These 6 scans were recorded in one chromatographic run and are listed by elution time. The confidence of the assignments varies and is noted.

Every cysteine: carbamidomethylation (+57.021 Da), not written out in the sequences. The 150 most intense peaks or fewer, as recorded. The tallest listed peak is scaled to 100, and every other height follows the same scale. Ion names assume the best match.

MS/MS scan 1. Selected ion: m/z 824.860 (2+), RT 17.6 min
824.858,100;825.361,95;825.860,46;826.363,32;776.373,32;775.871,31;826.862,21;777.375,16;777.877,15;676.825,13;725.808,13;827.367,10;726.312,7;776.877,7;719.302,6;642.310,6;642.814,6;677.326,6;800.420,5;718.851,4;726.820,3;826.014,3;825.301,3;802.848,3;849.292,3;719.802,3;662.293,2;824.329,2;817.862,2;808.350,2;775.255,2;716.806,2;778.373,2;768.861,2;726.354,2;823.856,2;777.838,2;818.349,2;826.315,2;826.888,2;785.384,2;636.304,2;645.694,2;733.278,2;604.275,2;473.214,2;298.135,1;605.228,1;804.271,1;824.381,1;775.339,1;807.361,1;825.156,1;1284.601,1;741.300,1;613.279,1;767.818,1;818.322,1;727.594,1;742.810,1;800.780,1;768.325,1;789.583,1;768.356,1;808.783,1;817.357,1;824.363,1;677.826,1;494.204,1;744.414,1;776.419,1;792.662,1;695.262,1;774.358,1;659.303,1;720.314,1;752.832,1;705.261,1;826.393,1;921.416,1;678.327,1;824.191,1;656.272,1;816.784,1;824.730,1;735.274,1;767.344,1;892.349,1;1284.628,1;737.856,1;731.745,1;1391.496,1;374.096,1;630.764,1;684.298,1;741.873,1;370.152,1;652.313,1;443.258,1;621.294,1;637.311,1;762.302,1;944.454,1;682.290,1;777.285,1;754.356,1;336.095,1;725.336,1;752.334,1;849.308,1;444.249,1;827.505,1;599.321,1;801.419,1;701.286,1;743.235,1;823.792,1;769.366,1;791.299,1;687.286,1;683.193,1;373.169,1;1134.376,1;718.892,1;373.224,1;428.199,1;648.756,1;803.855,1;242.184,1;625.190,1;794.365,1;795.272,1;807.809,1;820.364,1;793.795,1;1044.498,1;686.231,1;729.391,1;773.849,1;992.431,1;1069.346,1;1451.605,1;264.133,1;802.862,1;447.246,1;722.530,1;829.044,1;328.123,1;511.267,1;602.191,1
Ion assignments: 800.42 -> y7; 642.31 -> y12++; 725.81 -> y13++ +S[+79.9663]; 605.23 -> b6; 849.29 -> b8 +ED; 676.83 -> y13-H3PO4++; 716.81 -> y13-H2O++; 775.87 -> precursor-H3PO4++; 824.86 -> precursor++; 298.14 -> PEA internal; 336.10 -> S[+79.9663]PA internal; 642.81 -> y12++ M+1; 677.33 -> y13-H3PO4++ M+1; 677.83 -> y13-H3PO4++ M+2; 678.33 -> y13-H3PO4++ M+3; 726.31 -> y13++ M+1; 726.82 -> y13++ M+2; 776.37 -> precursor-H3PO4++ M+1; 776.88 -> precursor-H3PO4++ M+2; 801.42 -> y7 M+1; 825.36 -> precursor++ M+1; 825.86 -> precursor++ M+2; 826.36 -> precursor++ M+3
Rank 1: TPS[+79.9663]PAAEDAREPEAK, probability 90%
PTMs: phosphorylation on S3
Organism: Homo sapiens
Residues whose order the peaks leave open: T1-P2, P4-A6, E7-D8, A9-K15

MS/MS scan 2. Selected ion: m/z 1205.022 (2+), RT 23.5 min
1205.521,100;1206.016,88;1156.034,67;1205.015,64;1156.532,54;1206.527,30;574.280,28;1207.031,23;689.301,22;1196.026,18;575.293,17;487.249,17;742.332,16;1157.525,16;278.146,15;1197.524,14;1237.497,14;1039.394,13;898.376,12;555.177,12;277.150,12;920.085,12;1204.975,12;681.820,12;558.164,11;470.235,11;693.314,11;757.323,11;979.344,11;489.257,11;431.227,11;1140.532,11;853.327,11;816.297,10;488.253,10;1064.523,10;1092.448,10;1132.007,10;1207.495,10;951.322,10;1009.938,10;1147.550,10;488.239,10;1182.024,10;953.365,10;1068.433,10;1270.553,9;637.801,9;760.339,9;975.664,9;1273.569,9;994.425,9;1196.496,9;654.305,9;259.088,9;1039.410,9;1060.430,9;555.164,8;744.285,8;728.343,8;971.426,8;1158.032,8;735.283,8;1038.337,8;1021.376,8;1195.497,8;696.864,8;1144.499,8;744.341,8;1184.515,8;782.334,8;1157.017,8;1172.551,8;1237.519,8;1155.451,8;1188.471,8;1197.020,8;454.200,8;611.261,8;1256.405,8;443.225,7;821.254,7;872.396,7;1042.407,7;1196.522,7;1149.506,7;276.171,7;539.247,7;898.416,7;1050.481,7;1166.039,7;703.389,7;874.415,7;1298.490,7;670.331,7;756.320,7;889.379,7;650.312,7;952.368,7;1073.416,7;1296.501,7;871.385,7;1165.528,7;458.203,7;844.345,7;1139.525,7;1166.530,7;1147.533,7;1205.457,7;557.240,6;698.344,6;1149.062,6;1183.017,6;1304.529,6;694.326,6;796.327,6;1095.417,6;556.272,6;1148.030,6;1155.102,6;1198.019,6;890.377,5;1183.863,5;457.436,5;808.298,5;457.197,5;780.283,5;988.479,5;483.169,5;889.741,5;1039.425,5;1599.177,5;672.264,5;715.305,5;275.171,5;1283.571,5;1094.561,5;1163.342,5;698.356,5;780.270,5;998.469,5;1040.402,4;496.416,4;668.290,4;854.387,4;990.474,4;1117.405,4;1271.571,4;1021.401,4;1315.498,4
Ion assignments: 275.17 -> y2 +QK; 487.25 -> y4 +PD; 574.28 -> y5 +S; 689.30 -> y6 +D; 760.34 -> y7 +A; 889.38 -> y8 +E; 1172.55 -> y11 +PSV; 1273.57 -> y12 +T; 744.34 -> b7; 872.40 -> b8 +Q; 1039.41 -> b9 +S[+79.9663]; 1237.50 -> b11 +PT; 556.27 -> y5-H2O; 742.33 -> y7-H2O; 871.39 -> y8-H2O; 971.43 -> y9-NH3; 457.20 -> b4-H2O; 854.39 -> b8-H2O; 1021.38 -> b9-H2O; 1139.53 -> b11-H3PO4; 953.37 -> b18-NH3++; 1156.03 -> precursor-H3PO4++; 1196.03 -> precursor-H2O++; 1196.50 -> precursor-NH3++; 1205.02 -> precursor++; 488.25 -> y4 M+1; 890.38 -> y8 M+1; 1156.53 -> precursor-H3PO4++ M+1; 1196.52 -> precursor-H2O++ M+1; 1197.02 -> precursor-H2O++ M+2; 1197.52 -> precursor-H2O++ M+3; 1205.52 -> precursor++ M+1; 1206.02 -> precursor++ M+2; 1206.53 -> precursor++ M+3
Rank 1: ACRSPTAQS[+79.9663]PTPSVEADSPDQK, probability 80%; ACRS[+79.9663]PTAQSPTPSVEADSPDQK, probability 5%; other, probability 15%
Organism: Homo sapiens

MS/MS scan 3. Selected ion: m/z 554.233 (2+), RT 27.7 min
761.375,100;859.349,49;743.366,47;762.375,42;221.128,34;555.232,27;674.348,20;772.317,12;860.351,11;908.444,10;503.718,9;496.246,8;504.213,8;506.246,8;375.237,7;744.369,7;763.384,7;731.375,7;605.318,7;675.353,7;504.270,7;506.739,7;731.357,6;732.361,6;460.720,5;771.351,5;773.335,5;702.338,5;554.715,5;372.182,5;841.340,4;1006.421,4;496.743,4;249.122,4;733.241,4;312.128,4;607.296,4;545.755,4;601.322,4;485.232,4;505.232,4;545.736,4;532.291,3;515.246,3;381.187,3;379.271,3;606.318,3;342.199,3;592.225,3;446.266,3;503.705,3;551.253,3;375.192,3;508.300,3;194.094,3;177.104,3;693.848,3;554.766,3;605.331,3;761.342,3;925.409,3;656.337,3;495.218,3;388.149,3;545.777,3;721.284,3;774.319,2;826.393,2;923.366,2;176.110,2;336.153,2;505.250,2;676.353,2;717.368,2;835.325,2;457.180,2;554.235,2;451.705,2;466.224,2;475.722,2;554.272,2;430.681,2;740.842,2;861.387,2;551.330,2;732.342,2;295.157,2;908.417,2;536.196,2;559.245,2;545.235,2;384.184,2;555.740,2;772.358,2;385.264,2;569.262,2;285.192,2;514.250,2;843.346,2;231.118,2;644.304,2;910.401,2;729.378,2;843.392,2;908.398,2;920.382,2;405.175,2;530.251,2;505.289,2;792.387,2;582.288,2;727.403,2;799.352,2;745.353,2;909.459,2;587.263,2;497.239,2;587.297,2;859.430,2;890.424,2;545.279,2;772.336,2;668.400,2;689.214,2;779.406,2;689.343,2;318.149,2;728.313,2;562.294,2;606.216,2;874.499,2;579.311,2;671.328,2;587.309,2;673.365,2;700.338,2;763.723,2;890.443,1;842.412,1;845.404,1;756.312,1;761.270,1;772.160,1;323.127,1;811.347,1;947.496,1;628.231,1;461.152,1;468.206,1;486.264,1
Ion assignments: 375.24 -> y3 +SLR; 504.27 -> y4 +E; 605.33 -> y5 +T; 772.32 -> y6 +S[+79.9663]; 859.35 -> y7 +S; 1006.42 -> y8 +F; 503.72 -> y8++; 249.12 -> b2 +TF; 336.15 -> b3 +S; 733.24 -> b6 +S[+79.9663]TE; 486.26 -> y4-H2O; 587.31 -> y5-H2O; 674.35 -> y6-H3PO4; 761.38 -> y7-H3PO4; 841.34 -> y7-H2O; 381.19 -> y7-H3PO4++; 908.44 -> y8-H3PO4; 318.15 -> b3-H2O; 405.18 -> b4-H3PO4; 221.13 -> a2; 505.25 -> precursor-H3PO4++; 545.24 -> precursor-H2O++; 554.24 -> precursor++; 675.35 -> y6-H3PO4 M+1; 676.35 -> y6-H3PO4 M+2; 762.38 -> y7-H3PO4 M+1; 763.38 -> y7-H3PO4 M+2; 860.35 -> y7 M+1
Rank 1: TFSS[+79.9663]TESLR, probability 98%
PTMs: phosphorylation on S4
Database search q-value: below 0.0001
Organism: Homo sapiens
Residues whose order the peaks leave open: S7-R9

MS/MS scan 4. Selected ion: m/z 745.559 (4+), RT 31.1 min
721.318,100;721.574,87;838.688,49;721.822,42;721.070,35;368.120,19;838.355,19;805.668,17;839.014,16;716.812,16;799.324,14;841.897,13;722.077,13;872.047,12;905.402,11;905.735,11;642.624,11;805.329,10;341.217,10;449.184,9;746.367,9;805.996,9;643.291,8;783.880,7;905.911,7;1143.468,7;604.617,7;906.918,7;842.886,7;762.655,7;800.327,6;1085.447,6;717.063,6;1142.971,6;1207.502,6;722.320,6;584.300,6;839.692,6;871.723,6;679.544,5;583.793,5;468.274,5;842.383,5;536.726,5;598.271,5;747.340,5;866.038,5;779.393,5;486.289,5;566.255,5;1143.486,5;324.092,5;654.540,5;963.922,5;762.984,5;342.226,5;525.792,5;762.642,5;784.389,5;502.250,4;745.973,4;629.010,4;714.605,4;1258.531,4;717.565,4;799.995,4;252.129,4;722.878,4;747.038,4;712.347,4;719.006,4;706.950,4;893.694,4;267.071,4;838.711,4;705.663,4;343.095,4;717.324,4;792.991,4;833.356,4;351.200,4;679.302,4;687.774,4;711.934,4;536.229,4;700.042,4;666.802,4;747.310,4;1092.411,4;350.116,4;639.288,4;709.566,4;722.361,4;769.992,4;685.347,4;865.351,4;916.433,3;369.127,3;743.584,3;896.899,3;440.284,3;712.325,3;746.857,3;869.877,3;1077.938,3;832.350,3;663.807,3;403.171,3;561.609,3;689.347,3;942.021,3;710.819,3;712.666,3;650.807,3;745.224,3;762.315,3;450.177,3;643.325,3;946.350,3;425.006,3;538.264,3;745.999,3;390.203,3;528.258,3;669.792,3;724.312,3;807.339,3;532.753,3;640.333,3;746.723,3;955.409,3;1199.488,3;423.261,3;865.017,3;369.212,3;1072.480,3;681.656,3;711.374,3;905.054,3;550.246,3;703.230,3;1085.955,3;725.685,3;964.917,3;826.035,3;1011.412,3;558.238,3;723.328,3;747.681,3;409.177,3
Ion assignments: 779.39 -> y7; 390.20 -> y7++; 916.43 -> y8 +H; 583.79 -> y10++ +LH; 640.33 -> y11++ +L; 783.88 -> y14++ +GDD; 642.62 -> y17+++ +DED; 1085.45 -> y19++ +DE; 1142.97 -> y20++ +D; 762.32 -> y20+++; 1207.50 -> y21++ +E; 805.33 -> y21+++; 838.36 -> y22+++ +V; 905.05 -> y24+++ +TV; 267.07 -> b2 +S[+79.9663]V; 368.12 -> b3 +T; 566.26 -> b5 +VV; 689.35 -> y12-NH3++; 896.90 -> y16-H2O++; 350.12 -> b3-H2O; 369.21 -> b4-H3PO4; 449.18 -> b4-H2O; 468.27 -> b5-H3PO4; 712.35 -> b7-H3PO4; 538.26 -> a5; 721.07 -> precursor-H3PO4++++; 584.30 -> y10++ M+1; 721.32 -> precursor-H3PO4++++ M+1; 721.57 -> precursor-H3PO4++++ M+2; 721.82 -> precursor-H3PO4++++ M+3; 762.66 -> y20+++ M+1; 762.98 -> y20+++ M+2; 805.67 -> y21+++ M+1; 806.00 -> y21+++ M+2; 838.69 -> y22+++ M+1; 1085.96 -> y19++ M+1; 1143.47 -> y20++ M+1
Rank 1: S[+79.9663]VTVVEDDEDEDGDDLLHHHHVSGSR, probability 85%; other, probability 15%
PTMs: phosphorylation on S1
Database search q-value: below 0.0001
Organism: Homo sapiens
Residues whose order the peaks leave open: S1-V2, D8-E9, D10-D12, G13-D15, L17-H18, H20-R26

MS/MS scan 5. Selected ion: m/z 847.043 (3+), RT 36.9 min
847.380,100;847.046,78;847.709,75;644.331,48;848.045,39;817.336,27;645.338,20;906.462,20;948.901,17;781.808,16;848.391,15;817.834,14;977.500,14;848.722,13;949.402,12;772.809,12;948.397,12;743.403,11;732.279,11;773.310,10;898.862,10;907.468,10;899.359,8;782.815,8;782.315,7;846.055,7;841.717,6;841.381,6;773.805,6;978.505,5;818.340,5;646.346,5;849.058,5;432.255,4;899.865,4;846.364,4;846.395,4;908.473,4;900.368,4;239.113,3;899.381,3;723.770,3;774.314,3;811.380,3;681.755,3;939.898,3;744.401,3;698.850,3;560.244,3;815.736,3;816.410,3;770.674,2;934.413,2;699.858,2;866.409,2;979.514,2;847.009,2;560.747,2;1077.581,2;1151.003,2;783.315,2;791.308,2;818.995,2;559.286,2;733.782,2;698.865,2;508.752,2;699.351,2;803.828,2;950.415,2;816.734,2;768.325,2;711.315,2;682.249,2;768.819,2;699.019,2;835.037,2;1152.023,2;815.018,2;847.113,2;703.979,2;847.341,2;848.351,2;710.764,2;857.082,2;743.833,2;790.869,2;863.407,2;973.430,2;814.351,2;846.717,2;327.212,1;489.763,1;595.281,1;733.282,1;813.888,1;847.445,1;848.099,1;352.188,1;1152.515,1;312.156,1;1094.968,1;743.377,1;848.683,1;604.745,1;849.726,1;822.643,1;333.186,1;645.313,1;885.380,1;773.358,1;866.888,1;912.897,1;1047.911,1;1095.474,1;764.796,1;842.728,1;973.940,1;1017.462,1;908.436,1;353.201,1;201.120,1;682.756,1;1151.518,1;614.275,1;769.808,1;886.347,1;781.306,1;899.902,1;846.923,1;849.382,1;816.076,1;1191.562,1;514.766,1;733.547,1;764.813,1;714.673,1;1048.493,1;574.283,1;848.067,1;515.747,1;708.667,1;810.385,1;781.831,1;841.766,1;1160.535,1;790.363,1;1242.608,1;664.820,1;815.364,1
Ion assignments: 333.19 -> y3 +TGR; 432.26 -> y4 +V; 644.33 -> y6 +PD; 743.40 -> y7 +V; 906.46 -> y8 +Y; 977.50 -> y9 +A; 1151.00 -> y20++; 239.11 -> b2 +TH; 595.28 -> b5 +IQD; 560.24 -> b10++; 681.76 -> b11++ +Y[+79.9663]; 732.28 -> b12++ +T; 781.81 -> b13++ +V; 817.34 -> b14++ +A; 898.86 -> b15++ +Y; 948.40 -> b16++ +V; 723.77 -> b12-NH3++; 772.81 -> b13-H2O++; 1094.97 -> b19-H2O++; 847.05 -> precursor+++; 312.16 -> VPD internal; 560.75 -> b10++ M+1; 645.34 -> y6 M+1; 646.35 -> y6 M+2; 744.40 -> y7 M+1; 773.31 -> b13-H2O++ M+1; 773.81 -> b13-H2O++ M+2; 782.32 -> b13++ M+1; 782.82 -> b13++ M+2; 783.32 -> b13++ M+3; 817.83 -> b14++ M+1; 818.34 -> b14++ M+2; 847.38 -> precursor+++ M+1; 847.71 -> precursor+++ M+2; 848.05 -> precursor+++ M+3; 899.36 -> b15++ M+1; 899.87 -> b15++ M+2; 900.37 -> b15++ M+3; 907.47 -> y8 M+1; 908.47 -> y8 M+2; 948.90 -> b16++ M+1; 949.40 -> b16++ M+2; 978.51 -> y9 M+1; 979.51 -> y9 M+2; 1095.47 -> b19-H2O++ M+1
Rank 1: THIQDNHDGTY[+79.9663]TVAYVPDVTGR, probability 99%
PTMs: phosphorylation on Y11
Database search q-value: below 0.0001
Organism: Homo sapiens
Residues whose order the peaks leave open: T1-H2, I3-D5, N6-T10, P17-D18, T20-R22

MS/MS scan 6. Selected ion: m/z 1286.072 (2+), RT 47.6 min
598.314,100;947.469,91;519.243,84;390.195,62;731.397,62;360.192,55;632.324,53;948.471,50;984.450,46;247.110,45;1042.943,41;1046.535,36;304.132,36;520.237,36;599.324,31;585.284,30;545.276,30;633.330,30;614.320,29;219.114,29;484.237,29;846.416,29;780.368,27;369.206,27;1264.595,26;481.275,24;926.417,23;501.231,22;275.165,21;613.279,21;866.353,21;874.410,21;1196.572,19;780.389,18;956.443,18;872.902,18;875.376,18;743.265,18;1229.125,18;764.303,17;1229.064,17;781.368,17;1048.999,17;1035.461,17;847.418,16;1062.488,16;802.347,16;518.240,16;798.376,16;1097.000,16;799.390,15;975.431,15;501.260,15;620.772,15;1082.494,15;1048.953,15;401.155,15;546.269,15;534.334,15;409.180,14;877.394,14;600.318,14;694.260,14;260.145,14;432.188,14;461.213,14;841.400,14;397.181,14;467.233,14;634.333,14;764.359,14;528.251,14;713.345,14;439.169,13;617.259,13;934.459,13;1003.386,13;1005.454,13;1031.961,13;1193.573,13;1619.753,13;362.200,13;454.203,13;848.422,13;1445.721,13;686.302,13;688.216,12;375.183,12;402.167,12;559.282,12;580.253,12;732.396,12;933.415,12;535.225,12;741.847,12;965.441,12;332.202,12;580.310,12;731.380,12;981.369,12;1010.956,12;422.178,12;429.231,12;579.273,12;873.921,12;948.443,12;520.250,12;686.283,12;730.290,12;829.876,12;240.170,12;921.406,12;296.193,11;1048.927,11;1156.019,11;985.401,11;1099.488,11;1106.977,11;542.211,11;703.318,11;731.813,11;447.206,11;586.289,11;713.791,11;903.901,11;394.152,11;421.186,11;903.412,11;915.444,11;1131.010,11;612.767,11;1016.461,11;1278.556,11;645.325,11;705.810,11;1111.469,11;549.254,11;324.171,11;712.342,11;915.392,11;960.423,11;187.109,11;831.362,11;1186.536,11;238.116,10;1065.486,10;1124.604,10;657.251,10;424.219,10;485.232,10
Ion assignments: 275.17 -> y2 +QK; 390.20 -> y3 +D; 519.24 -> y4 +E; 632.32 -> y5 +L; 731.40 -> y6 +V; 846.42 -> y7 +D; 947.47 -> y8 +T; 1046.54 -> y9 +V; 1193.57 -> y10 +M[+15.9949]; 1264.60 -> y11 +A; 247.11 -> b2 +M[+15.9949]V; 360.19 -> b3 +I; 545.28 -> b5 +QG; 501.23 -> y4-H2O; 614.32 -> y5-H2O; 829.88 -> y15-NH3++; 872.90 -> y16-H3PO4++; 481.28 -> b5-CH4SO; 528.25 -> b5-NH3; 712.34 -> b7-NH3; 798.38 -> b8-H3PO4; 219.11 -> a2; 332.20 -> a3; 429.23 -> TDVL internal; 520.25 -> y4 M+1; 633.33 -> y5 M+1; 634.33 -> y5 M+2; 732.40 -> y6 M+1; 847.42 -> y7 M+1; 848.42 -> y7 M+2; 948.47 -> y8 M+1
Rank 1: M[+15.9949]VIQGPSS[+79.9663]PQGEAM[+15.9949]VTDVLEDQK, probability 90%; M[+15.9949]VIQGPS[+79.9663]SPQGEAM[+15.9949]VTDVLEDQK, probability 10%
PTMs: oxidation on M1, phosphorylation on S8 and oxidation on M14
Organism: Homo sapiens
Residues whose order the peaks leave open: M1-V2, Q4-G5, P6-E12, Q22-K23

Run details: This sample is of Homo sapiens origin. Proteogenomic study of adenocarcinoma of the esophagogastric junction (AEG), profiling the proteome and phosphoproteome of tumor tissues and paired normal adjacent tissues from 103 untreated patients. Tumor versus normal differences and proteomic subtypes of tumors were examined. Enzyme used for proteolysis: trypsin. MS used: autoflex.